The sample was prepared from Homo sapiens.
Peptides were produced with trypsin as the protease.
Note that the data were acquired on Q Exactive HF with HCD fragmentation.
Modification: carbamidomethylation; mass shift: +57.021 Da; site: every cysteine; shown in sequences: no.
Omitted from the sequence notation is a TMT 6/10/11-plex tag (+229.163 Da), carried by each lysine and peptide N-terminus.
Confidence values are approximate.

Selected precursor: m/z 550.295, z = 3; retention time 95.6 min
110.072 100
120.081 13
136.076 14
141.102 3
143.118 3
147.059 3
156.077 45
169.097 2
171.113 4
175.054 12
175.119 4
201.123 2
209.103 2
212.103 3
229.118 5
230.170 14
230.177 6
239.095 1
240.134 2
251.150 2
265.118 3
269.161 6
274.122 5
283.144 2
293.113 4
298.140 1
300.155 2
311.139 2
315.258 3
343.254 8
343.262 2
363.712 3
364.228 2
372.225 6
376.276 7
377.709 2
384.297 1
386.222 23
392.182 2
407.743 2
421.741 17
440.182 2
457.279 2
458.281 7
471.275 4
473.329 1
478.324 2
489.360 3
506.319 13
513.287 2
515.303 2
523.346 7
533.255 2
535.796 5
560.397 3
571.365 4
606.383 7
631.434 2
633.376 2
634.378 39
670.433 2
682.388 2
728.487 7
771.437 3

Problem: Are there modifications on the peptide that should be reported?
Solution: None.

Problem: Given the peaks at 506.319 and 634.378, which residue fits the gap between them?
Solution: The gap comes to 128.059. The residue that fits is glutamine (Q), residue mass 128.059.

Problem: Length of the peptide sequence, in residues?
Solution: The peptide is 11 residues long.

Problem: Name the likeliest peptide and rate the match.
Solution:
#1 LYQHAVEYFLH (prob. 99%)

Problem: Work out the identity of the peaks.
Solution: {"110.072": "imm H", "120.081": "imm F", "136.076": "imm Y", "143.118": "AV-CO internal", "156.077": "y(1)", "171.113": "AV internal", "201.123": "VE-CO internal", "209.103": "HA internal", "229.118": "VE internal", "230.170": "intact tag", "251.150": "y(2)-H2O", "265.118": "EY-CO internal", "269.161": "y(2)", "283.144": "YF-CO internal", "293.113": "EY internal", "300.155": "AVE internal", "311.139": "YF internal", "315.258": "a(1)", "343.254": "b(1)", "377.709": "b(4)-NH3^2", "386.222": "b(4)^2", "392.182": "VEY internal", "421.741": "b(5)^2", "440.182": "EYF internal", "471.275": "b(6)^2", "478.324": "a(2)", "506.319": "b(2)", "535.796": "b(7)^2", "606.383": "a(3)", "634.378": "b(3)", "771.437": "b(4)"}